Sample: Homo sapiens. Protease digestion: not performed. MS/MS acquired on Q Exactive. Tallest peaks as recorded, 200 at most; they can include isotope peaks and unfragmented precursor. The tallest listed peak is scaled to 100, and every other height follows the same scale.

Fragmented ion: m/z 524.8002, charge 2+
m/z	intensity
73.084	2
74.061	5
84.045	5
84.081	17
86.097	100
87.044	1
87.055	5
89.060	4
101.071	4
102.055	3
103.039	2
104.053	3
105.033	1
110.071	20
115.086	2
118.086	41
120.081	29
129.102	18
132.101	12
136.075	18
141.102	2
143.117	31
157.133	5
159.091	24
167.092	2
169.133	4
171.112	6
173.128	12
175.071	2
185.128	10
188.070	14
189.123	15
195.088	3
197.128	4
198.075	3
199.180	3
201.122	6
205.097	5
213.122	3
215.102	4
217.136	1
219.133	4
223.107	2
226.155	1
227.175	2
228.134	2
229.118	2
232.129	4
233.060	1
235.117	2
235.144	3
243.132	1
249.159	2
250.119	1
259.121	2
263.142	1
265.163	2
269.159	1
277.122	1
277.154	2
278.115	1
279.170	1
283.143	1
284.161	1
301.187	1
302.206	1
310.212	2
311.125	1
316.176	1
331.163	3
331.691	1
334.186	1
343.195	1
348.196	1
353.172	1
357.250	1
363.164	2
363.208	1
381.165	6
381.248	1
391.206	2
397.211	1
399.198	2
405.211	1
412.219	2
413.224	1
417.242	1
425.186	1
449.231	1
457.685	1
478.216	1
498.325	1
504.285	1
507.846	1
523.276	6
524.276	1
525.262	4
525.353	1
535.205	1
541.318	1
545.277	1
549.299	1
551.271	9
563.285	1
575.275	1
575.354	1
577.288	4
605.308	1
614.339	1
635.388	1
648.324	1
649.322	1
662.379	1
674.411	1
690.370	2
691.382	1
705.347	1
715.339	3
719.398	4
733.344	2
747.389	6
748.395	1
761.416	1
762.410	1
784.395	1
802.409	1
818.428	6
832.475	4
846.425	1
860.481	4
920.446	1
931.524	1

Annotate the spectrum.
118.09  y1 +V
189.12  y2 +A
302.21  y3 +L
498.33  y5 +PV
635.39  y6 +H
171.11  b2 +GL
551.27  b5 +WGH
648.32  b6 +P
747.39  b7 +V
860.48  b8 +L
143.12  a2
523.28  a5
719.40  a7
832.48  a8
157.13  internal-LA-CO
167.09  internal-GH-CO
169.13  internal-PV-CO
185.13  internal-LA
195.09  internal-GH
197.13  internal-PV
235.12  internal-HP
310.21  internal-PVL
334.19  internal-HPV
381.17  internal-WGH
381.25  internal-PVLA
391.21  internal-GHPV
478.22  internal-WGHP
86.10  Imm-L/I
110.07  Imm-H
159.09  Imm-W
524.28  a5 M+1
649.32  b6 M+1
748.40  b7 M+1

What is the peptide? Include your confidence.
GLWGHPVLAV
Conf.: 99%